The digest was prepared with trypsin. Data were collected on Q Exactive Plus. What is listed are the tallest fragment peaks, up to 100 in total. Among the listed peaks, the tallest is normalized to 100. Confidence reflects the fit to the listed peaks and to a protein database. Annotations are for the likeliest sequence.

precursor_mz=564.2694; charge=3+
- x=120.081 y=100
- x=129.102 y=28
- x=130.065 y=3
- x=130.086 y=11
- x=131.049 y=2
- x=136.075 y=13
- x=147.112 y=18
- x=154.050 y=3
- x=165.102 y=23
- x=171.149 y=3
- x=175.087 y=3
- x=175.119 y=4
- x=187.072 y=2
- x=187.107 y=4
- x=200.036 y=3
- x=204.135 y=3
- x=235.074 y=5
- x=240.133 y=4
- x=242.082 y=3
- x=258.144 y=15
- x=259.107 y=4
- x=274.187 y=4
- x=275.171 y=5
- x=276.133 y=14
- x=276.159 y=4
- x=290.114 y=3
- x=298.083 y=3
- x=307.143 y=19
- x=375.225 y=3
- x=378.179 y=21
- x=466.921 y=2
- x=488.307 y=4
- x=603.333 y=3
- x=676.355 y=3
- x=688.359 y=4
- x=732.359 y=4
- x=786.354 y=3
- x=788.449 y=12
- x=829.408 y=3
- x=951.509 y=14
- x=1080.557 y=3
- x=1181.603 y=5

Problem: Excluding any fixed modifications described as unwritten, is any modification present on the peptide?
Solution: Yes, as follows: oxidation on M4.

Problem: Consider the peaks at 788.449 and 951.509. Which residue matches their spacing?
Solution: The spacing of 163.060 matches tyrosine (Y), whose residue mass is 163.063.

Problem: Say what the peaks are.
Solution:
147.112 → y(1)
276.159 → y(2)
375.225 → y(3)
488.307 → y(4)
603.333 → y(5)
788.449 → y(7)
951.509 → y(8)
1080.557 → y(9)
1181.603 → y(10)
276.133 → b(2)
129.102 → y(1)-H2O
130.086 → y(1)-NH3
258.144 → y(2)-H2O
259.107 → b(2)-NH3
235.074 → internal SM[+15.9949]
120.081 → immonium F
136.075 → immonium Y

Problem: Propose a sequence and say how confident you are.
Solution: FQSM[+15.9949]TEYGKDLVEK
Assignment confidence: 99%

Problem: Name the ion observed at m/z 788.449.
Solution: The peak at m/z 788.449 is the ion y(7), which here means the last 7 residues (GKDLVEK), charge 1+.

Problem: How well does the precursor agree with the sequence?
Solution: With a calculated m/z of 564.2713, the error comes to -3.3 ppm.